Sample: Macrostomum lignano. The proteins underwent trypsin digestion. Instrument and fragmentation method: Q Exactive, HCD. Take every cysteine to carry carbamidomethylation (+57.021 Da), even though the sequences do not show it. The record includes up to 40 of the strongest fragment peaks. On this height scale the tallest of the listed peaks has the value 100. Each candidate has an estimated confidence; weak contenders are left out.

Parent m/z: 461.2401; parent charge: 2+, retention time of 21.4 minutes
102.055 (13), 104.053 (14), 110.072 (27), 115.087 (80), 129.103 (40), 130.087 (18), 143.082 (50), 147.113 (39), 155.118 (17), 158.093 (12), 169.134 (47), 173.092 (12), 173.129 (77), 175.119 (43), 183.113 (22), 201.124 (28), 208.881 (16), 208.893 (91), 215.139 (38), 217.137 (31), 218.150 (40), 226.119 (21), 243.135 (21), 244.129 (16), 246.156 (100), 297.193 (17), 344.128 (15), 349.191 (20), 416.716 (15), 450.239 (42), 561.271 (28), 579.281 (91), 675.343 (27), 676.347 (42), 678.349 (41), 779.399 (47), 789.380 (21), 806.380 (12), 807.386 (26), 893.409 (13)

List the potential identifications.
{"AATVETMAK": "99%"}

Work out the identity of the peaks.
102.06  immonium E
104.05  immonium M
115.09  a2
129.10  y1-18
130.09  y1-17
143.08  b2
147.11  y1
173.09  internal AT
201.12  y2-17
218.15  y2
226.12  b3-18
244.13  b3
349.19  y3
416.72  y8-18^2+
450.24  y4
561.27  y5-18
579.28  y5
678.35  y6
779.40  y7

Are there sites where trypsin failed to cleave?
No, none.

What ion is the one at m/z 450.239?
What appears at m/z 450.239 is y4, namely the last 4 residues (TMAK), charge 1+.

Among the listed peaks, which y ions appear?
y1, y2, y3, y4, y5, y6 and y7.

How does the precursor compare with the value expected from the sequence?
The expected m/z is 461.2391, making the error +2.1 ppm.